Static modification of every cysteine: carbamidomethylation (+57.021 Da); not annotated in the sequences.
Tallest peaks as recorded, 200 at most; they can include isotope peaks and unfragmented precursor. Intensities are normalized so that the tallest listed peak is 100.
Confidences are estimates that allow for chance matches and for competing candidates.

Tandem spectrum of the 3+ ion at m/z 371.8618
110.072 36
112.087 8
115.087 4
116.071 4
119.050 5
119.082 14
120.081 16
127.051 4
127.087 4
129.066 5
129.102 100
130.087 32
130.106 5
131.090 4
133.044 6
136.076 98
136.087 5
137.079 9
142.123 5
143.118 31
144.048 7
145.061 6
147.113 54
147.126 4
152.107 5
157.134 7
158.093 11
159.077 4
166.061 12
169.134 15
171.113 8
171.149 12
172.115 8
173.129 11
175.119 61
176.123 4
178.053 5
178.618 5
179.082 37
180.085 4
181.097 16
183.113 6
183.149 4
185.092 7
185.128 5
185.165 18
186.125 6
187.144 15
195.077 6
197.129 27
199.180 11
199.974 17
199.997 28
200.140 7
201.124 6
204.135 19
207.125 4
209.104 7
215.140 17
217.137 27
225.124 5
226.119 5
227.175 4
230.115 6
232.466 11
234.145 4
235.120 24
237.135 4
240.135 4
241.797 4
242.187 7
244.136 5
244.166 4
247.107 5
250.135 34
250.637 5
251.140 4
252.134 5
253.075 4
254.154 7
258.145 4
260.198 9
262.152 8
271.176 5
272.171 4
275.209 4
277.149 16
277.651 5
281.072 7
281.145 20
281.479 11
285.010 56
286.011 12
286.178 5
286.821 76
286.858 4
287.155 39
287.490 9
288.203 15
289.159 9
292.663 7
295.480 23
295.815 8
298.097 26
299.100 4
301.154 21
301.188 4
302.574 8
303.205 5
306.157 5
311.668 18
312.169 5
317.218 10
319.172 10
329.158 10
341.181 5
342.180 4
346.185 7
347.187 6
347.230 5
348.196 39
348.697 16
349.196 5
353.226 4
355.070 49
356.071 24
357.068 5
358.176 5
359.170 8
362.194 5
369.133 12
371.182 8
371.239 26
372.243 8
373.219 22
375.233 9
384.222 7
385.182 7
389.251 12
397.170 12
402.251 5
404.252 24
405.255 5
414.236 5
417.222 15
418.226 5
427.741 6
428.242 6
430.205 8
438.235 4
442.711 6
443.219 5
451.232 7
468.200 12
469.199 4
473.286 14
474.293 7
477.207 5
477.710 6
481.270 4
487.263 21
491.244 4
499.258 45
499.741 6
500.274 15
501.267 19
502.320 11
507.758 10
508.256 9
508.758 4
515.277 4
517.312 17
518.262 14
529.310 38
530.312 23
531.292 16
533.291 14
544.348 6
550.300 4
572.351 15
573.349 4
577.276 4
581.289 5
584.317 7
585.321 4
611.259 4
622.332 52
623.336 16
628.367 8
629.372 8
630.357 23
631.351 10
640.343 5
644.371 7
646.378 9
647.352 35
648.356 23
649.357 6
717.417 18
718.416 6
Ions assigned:
mz,ion
110.072,immonium H
129.102,y1-H2O
130.087,y1-NH3
130.106,y1-H2O+i
131.090,y1-NH3+i
133.044,immonium C(cam)
147.113,y1
242.187,y2-H2O
258.145,y5-H2O²⁺
260.198,y2
317.218,y3
397.170,b3
404.252,y4
405.255,y4+i
427.741,y8²⁺
428.242,y8²⁺+i
468.200,b4
507.758,y9²⁺
508.256,y9²⁺+i
508.758,y9²⁺+2i
515.277,y5-H2O
533.291,y5
581.289,b5
628.367,y6-H2O
646.378,y6
717.417,y7
718.416,y7+i
Best match: VCHALESGLK
Certainty: highly likely
Mods: only the fixed ones | Theoretical neutral mass: 1112.5648 Da | Precursor mass error: -1.1 ppm | Share of listed intensity explained: 16% | Cleavages seen: 9 of 9 | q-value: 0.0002 | Protein's organism: Tenebrio molitor | Stretches of unproven order: none

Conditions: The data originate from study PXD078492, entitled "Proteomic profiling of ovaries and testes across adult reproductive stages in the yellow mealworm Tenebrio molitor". The sample was obtained from Tenebrio molitor. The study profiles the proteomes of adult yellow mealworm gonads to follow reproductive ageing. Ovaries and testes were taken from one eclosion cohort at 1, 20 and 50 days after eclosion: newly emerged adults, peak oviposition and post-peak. Sample conditions: material: ovary; time: 1 days post-eclosion. Proteolysis: trypsin. Precursors were fragmented using HCD; instrument: Q Exactive HF.